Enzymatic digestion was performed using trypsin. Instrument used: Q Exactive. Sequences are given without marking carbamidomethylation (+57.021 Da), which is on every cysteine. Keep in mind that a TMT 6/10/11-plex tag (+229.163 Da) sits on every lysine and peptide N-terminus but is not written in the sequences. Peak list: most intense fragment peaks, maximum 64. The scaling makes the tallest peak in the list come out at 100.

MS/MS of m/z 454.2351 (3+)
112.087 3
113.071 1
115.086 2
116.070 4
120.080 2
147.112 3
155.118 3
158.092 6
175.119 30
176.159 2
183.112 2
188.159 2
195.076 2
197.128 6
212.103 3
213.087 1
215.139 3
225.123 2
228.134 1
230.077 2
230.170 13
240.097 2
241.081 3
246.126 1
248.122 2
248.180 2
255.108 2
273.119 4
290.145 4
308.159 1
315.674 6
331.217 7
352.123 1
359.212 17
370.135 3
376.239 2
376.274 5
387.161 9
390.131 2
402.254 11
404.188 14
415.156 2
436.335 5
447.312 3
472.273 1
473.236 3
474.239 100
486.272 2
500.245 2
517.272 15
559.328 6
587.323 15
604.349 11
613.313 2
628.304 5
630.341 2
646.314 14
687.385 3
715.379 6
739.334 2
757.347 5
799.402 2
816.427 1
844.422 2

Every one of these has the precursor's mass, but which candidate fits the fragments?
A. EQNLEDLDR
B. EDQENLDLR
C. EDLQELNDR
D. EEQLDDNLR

EDLQELNDR, option C. Tally of matched b and y ions: 3 for A, 3 for B, 10 for C and 4 for D.

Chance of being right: 99%
Fragment annotation:
175.119: y1
290.145: y2
404.188: y3
517.272: y4
646.314: y5
359.212: b1
474.239: b2
587.323: b3
715.379: b4
844.422: b5
158.092: y1-17
273.119: y2-17
387.161: y3-17
500.245: y4-17
628.304: y5-18
757.347: y6-17
331.217: a1
559.328: a3
687.385: a4
816.427: a5
228.134: LN internal
230.077: ND internal
112.087: immonium R-17
230.170: intact tag